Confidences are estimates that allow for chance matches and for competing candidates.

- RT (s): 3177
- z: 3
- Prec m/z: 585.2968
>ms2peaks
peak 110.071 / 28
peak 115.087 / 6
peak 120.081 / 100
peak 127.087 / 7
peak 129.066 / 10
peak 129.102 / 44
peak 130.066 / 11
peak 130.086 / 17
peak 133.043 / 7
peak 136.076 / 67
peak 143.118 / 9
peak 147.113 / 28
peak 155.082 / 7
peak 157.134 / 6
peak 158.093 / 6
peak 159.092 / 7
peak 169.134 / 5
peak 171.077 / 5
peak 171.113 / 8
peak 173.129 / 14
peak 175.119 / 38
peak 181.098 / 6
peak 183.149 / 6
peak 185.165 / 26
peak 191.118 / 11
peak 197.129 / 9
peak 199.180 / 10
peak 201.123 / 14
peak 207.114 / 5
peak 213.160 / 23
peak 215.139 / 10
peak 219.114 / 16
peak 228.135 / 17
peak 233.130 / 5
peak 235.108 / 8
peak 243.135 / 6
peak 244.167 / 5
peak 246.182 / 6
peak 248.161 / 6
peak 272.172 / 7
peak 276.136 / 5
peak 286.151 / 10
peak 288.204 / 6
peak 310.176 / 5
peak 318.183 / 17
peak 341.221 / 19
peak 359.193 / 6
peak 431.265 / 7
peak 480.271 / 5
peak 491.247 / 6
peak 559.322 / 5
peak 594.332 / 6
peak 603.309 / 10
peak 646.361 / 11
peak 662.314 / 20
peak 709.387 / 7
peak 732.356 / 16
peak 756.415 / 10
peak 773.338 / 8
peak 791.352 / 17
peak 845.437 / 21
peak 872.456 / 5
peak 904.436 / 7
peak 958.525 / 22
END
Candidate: FAVLYQQLEGNDQTK (almost certain, 99%)
Chemical formula: C78H120N20O26 | Calculated mass: 1752.8683 Da | Mass error: +0.2 ppm | Share of listed intensity explained: 44% | Protein: Receptor-type tyrosine-protein phosphatase zeta (PTPRZ1, G1T4Z5) | Protein positions: 326-340 | Protein's organism: Oryctolagus cuniculus | Order not shown by the fragments: F1-A2, G10-N11, D12-Q13
Annotated peaks: 147.113 y(1); 248.161 y(2); 491.247 y(4); 662.314 y(6); 791.352 y(7); 904.436 y(8); 219.114 b(2); 318.183 b(3); 431.265 b(4); 594.332 b(5); 129.102 y(1)-H2O; 130.086 y(1)-NH3; 359.193 y(3)-NH3; 773.338 y(7)-H2O; 191.118 a(2); 120.081 imm. F; 136.076 imm. Y
Further peaks fit a co-eluting peptide: LVILEGELER, charge 2, m/z 585.84; its peaks: 175.119 y(1); 213.160 b(2); 603.309 y(5); 732.356 y(6); 845.437 y(7); 958.525 y(8)

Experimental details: Species: Oryctolagus cuniculus. Experimental condition: material: brain-derived extracellular vesicles. Cleavage enzyme: trypsin. Spectra from Orbitrap Exploris 240.